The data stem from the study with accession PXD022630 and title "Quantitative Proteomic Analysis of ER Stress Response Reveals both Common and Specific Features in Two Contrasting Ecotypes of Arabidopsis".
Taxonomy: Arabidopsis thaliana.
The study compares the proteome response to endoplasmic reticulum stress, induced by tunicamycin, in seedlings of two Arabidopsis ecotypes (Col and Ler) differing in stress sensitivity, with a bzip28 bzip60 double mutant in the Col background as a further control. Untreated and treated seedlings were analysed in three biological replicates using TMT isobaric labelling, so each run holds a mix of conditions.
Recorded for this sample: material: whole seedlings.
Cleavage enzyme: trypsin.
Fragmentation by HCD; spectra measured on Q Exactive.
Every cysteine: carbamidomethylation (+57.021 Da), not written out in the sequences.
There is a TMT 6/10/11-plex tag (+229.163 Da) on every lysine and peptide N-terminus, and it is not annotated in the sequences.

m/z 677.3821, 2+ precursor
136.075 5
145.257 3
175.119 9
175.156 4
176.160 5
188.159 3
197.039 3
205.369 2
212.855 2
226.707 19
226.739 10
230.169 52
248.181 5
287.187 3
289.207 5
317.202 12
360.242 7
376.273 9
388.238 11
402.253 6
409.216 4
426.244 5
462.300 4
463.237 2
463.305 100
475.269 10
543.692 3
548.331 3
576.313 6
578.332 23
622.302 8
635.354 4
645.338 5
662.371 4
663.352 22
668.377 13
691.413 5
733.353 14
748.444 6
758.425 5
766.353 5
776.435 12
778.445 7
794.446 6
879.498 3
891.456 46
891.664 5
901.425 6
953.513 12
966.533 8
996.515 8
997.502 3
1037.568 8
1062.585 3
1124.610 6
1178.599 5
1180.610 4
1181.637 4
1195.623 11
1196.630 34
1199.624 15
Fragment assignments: y1 +K at 376.273 | y2 +S at 463.305 | y3 +N(deam) at 578.332 | y4 +L at 691.413 | y5 +S at 778.445 | y6 +T at 879.498 | y7 +S at 966.533 | y8 +A at 1037.568 | b1 +S at 317.202 | b2 +A at 388.238 | b3 +S at 475.269 | b4 +T at 576.313 | b5 +S at 663.352 | b6 +L at 776.435 | b7 +N(deam) at 891.456 | b5-H2O at 645.338 | b6-H2O at 758.425 | a1 at 289.207 | a2 at 360.242 | a5 at 635.354 | a6 at 748.444 | parent-H2O(2+) at 668.377 | whole tag at 230.169
Sequence: SASTSLN(deam)SK 0.99
Mods: deamidation on N7 | Theoretical neutral mass: 1352.7553 Da | Precursor error: -4.2 ppm | Share of listed intensity explained: 60% | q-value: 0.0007 | Residues the ladder does not order: none